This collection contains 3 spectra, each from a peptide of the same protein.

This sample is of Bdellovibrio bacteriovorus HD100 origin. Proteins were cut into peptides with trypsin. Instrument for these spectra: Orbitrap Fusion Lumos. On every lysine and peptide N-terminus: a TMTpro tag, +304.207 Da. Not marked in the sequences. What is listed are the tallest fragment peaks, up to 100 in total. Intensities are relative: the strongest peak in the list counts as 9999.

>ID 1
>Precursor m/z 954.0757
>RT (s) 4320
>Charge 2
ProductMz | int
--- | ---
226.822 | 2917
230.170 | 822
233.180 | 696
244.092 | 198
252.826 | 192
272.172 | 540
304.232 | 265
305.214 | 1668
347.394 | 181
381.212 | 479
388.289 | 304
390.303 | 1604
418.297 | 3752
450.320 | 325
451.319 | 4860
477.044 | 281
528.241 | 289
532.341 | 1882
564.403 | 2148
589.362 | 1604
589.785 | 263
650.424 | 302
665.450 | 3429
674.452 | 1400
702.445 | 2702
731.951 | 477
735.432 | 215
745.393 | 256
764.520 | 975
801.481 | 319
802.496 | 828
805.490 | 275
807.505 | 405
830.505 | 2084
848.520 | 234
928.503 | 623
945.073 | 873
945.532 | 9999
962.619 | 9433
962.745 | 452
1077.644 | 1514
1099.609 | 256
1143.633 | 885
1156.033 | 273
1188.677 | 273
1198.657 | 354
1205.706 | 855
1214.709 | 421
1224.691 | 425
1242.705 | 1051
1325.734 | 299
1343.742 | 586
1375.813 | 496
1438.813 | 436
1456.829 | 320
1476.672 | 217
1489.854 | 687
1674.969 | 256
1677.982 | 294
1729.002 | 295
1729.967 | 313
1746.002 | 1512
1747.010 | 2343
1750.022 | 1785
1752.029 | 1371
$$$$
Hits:
* INGLQDPTVTLK (prob. 0.99)
Peaks accounted for:
* 451.319 = y1
* 564.403 = y2
* 665.450 = y3
* 764.520 = y4
* 962.619 = y6
* 1077.644 = y7
* 1205.706 = y8
* 1375.813 = y10
* 1489.854 = y11
* 418.297 = b1
* 532.341 = b2
* 589.362 = b3
* 702.445 = b4
* 830.505 = b5
* 945.532 = b6
* 1143.633 = b8
* 1242.705 = b9
* 1343.742 = b10
* 1456.829 = b11
* 1188.677 = y8-NH3
* 928.503 = b6-NH3
* 1224.691 = b9-H2O
* 1325.734 = b10-H2O
* 1438.813 = b11-H2O
* 390.303 = a1
* 674.452 = a4
* 1214.709 = a9
* 945.073 = precursor-H2O++
* 244.092 = QD internal
* 305.214 = cleaved tag

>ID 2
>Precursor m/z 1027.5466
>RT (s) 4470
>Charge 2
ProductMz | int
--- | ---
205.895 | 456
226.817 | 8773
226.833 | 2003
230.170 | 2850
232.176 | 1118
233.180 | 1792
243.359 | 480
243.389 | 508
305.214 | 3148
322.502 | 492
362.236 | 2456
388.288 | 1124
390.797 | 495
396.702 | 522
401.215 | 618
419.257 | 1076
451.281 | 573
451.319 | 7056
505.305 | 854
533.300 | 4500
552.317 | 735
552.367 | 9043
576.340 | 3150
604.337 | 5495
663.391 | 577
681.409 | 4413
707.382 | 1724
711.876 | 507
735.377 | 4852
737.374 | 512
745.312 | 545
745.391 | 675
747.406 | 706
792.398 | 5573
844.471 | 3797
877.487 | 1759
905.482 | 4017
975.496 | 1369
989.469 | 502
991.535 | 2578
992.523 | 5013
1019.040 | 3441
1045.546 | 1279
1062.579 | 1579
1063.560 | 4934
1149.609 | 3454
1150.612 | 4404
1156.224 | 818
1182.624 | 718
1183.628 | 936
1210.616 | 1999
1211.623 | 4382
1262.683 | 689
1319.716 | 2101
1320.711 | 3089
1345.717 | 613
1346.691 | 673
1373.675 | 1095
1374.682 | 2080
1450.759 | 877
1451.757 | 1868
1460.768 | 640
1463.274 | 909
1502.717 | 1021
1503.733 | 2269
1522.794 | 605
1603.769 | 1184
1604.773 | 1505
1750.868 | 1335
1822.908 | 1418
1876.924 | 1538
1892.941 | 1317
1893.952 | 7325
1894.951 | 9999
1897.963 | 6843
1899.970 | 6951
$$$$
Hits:
* GGNAMGLSAFYETK (prob. 0.99)
Peaks accounted for:
* 451.319 = y1
* 552.367 = y2
* 681.409 = y3
* 844.471 = y4
* 991.535 = y5
* 1062.579 = y6
* 1149.609 = y7
* 1262.683 = y8
* 1319.716 = y9
* 1450.759 = y10
* 362.236 = b1
* 419.257 = b2
* 533.300 = b3
* 604.337 = b4
* 735.377 = b5
* 792.398 = b6
* 905.482 = b7
* 992.523 = b8
* 1063.560 = b9
* 1210.616 = b10
* 1373.675 = b11
* 1502.717 = b12
* 1603.769 = b13
* 663.391 = y3-H2O
* 975.496 = b8-NH3
* 1045.546 = b9-H2O
* 505.305 = a3
* 576.340 = a4
* 707.382 = a5
* 877.487 = a7
* 1182.624 = a10
* 1019.040 = precursor-NH3++
* 305.214 = cleaved tag
* 1150.612 = y7 isotope
* 1183.628 = a10 isotope
* 1320.711 = y9 isotope
* 1604.773 = b13 isotope

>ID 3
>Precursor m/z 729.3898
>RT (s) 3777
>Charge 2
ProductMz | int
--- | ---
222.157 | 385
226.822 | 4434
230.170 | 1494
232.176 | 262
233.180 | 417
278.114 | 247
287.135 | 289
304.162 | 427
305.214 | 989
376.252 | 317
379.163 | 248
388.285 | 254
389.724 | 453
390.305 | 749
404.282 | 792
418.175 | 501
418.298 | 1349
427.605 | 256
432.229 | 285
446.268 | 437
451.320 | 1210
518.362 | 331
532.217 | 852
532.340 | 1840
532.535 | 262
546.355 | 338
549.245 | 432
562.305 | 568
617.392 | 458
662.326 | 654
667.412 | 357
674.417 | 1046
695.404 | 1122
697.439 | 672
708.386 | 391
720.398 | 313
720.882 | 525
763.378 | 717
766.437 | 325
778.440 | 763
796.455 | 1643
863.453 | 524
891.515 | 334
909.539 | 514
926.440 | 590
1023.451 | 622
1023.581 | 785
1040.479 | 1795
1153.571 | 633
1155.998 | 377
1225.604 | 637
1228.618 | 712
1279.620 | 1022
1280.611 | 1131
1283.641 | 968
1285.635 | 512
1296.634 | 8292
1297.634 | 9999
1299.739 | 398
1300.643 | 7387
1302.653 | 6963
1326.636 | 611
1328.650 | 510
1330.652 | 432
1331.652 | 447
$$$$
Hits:
* LNYTINMER (prob. 0.99)
Peaks accounted for:
* 304.162 = y2
* 549.245 = y4
* 662.326 = y5
* 763.378 = y6
* 926.440 = y7
* 1040.479 = y8
* 418.298 = b1
* 532.340 = b2
* 695.404 = b3
* 796.455 = b4
* 909.539 = b5
* 1023.581 = b6
* 287.135 = y2-NH3
* 418.175 = y3-NH3
* 532.217 = y4-NH3
* 1023.451 = y8-NH3
* 778.440 = b4-H2O
* 891.515 = b5-H2O
* 390.305 = a1
* 667.412 = a3
* 720.882 = precursor-NH3++
* 379.163 = NYT internal
* 305.214 = cleaved tag

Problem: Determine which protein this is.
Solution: Uncharacterized protein (Bd0674, Q6MQ13).

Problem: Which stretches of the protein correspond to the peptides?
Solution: INGLQDPTVTLK (96-107), LNYTINMER (165-173), GGNAMGLSAFYETK (187-200).

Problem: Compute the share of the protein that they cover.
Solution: Out of 277 residues, 35; that is 13%.